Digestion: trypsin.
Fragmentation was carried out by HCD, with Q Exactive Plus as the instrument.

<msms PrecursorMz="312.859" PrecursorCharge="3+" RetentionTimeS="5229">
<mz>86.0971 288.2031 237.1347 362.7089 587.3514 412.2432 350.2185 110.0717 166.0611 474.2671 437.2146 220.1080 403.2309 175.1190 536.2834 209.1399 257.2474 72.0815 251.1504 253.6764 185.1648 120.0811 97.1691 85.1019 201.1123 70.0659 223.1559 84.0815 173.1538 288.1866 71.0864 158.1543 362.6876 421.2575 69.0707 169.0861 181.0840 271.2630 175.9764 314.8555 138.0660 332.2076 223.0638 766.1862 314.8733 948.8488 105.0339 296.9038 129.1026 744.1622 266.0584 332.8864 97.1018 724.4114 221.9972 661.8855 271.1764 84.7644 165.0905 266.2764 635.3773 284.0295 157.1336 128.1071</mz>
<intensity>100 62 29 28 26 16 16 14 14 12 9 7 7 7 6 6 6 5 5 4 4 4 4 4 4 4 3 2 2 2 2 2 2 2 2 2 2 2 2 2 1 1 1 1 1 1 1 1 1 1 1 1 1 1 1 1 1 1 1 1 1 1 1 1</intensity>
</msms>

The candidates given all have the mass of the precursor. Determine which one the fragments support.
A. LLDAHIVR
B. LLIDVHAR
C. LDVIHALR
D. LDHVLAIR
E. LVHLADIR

Option E. Matched fragment ions of the b and y series: 2 for A, 2 for B, 3 for C, 3 for D and 9 for E.

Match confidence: 99%
Fragment matches: 72.0815: immonium V, 86.0971: immonium L/I, 110.0717: immonium H, 175.1190: y1, 185.1648: a2, 209.1399: VH-28 internal, 223.1559: HL-28 internal, 237.1347: VH internal, 251.1504: HL internal, 271.1764: y2-17, 288.2031: y2, 332.2076: b3-18, 350.2185: b3, 362.7089: y6^2, 403.2309: y3, 412.2432: y7^2, 421.2575: VHLA internal, 437.2146: HLAD internal, 474.2671: y4, 587.3514: y5, 724.4114: y6